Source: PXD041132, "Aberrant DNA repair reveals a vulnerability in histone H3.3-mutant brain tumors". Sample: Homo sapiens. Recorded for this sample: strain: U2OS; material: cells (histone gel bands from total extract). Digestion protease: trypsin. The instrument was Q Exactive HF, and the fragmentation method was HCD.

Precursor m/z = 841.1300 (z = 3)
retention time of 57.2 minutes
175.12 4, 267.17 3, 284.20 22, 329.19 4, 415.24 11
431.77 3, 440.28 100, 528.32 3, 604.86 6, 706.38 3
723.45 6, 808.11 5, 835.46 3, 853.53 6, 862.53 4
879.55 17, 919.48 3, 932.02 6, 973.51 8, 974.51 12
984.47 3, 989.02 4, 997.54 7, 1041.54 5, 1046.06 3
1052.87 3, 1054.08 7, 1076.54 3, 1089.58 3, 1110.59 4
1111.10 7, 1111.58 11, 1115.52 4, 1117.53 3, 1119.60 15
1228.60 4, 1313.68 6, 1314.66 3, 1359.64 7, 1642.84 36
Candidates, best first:
1. VK(+56.03)MIMATNRPDTLDPALLRPGR (0.40)
Neutral mass: 2520.368 Da
Ion assignments: 175.12 y1; 267.17 b2-NH3; 284.20 b2; 329.19 y3; 415.24 b3; 431.77 y8-NH3^2+; 440.28 y8^2+; 528.32 b4; 604.86 y11^2+; 808.11 y21^3+; 835.46 precursor-NH3^3+; 862.53 y8-NH3; 879.55 y8; 932.02 y17^2+; 989.02 y18-NH3^2+; 997.54 y18^2+; 1054.08 y19^2+; 1110.59 y20-H2O^2+; 1111.10 y20-H2O^2+ isotope; 1119.60 y20^2+; 1313.68 b11; 1642.84 b14